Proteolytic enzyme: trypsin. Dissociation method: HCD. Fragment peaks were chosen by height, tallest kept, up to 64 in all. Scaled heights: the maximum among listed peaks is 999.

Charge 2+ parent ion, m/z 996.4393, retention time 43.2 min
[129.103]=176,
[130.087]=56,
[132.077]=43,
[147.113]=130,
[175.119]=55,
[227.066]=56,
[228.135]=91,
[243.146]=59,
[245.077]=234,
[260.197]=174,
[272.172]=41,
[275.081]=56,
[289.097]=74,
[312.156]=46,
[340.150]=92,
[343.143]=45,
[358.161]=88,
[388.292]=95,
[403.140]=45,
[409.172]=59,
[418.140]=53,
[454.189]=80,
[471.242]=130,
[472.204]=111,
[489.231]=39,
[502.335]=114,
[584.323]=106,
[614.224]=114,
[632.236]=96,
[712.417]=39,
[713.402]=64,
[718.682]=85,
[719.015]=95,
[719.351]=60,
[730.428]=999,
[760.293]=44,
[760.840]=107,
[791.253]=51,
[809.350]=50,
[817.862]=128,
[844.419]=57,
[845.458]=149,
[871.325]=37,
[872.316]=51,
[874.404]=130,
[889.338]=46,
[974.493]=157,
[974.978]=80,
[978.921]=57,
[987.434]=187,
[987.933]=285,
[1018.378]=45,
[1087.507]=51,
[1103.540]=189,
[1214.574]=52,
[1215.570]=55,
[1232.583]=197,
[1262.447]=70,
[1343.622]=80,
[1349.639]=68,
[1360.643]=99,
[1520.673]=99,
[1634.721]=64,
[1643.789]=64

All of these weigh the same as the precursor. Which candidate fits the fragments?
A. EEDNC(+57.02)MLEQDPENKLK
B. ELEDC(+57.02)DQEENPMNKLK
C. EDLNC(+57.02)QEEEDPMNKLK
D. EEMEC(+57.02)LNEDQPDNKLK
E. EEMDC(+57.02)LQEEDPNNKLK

EDLNC(+57.02)QEEEDPMNKLK, labeled C.

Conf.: 99%
Explained peaks: 730.43 = y(6); 987.93 = parent-NH3 2+; 245.08 = b(2); 1232.58 = y(10); 1103.54 = y(9); 987.43 = parent-H2O 2+; 129.10 = y(1)-H2O; 260.20 = y(2); 974.49 = y(8); 845.46 = y(7); 874.40 = y(14) 2+; 147.11 = y(1); 471.24 = int(PMNK); 817.86 = y(13) 2+; 502.34 = y(4); 614.22 = b(5)-H2O; 472.20 = b(4); 760.84 = y(12) 2+; 584.32 = int(PMNKL); 1520.67 = y(12); 1360.64 = y(11); 632.24 = b(5); 388.29 = y(3); 340.15 = b(3)-H2O; 228.14 = int(LN); 358.16 = b(3); 1343.62 = y(11)-NH3; 454.19 = b(4)-H2O; 289.10 = int(C(+57.02)Q); 1262.45 = b(10); 1634.72 = y(13); 713.40 = y(6)-NH3; 243.15 = int(NK); 130.09 = y(1)-NH3; 227.07 = b(2)-H2O; 275.08 = int(NC(+57.02)); 1215.57 = y(10)-H2O iso1; 418.14 = int(C(+57.02)QE); 1214.57 = y(10)-H2O; 872.32 = b(7)-NH3; 809.35 = y(13)-NH3 2+; 889.34 = b(7); 1018.38 = b(8); 403.14 = int(NC(+57.02)Q); 343.14 = int(PMN); 760.29 = b(6); 871.33 = b(7)-H2O